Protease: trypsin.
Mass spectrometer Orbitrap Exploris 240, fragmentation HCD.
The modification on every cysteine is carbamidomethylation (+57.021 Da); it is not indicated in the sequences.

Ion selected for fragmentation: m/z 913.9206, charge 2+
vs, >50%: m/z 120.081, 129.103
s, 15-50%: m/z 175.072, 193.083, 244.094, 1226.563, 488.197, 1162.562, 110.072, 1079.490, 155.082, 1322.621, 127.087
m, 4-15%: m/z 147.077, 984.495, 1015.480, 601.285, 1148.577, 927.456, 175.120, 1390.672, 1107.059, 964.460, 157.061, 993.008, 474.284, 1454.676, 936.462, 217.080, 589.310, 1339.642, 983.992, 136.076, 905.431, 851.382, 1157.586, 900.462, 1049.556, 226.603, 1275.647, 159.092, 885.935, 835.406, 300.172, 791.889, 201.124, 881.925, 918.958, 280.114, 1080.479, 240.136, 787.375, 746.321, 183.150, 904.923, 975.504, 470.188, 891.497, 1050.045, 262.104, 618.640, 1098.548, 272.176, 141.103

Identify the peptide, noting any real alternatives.
1. DEKDLFDIM[Oxidation]DDWLR	99%

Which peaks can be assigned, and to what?
120.081 imm F, 1226.563 y9, 488.197 b4, 1162.562 y9-CH4SO, 1079.490 y8, 1322.621 y10-NH3, 601.285 b5, 175.120 y1, 1390.672 y11-CH4SO, 964.460 y7, 474.284 y3, 1454.676 y11, 217.080 a2, 589.310 y4, 1339.642 y10, 905.431 prec-H2O++ isotope, 851.382 y6, 900.462 y7-CH4SO, 1275.647 y10-CH4SO, 159.092 imm W, 791.889 y12++, 881.925 prec-CH4SO++, 787.375 y6-CH4SO, 904.923 prec-H2O++, 470.188 b4-H2O

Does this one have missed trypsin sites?
Yes: after K3 (1 in all).

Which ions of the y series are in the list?
y1, y3, y4, y6, y7, y8, y9, y10, y11 and y12.

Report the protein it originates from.
Photosystem II D2 protein (psbD, P56761), residues 11 to 24.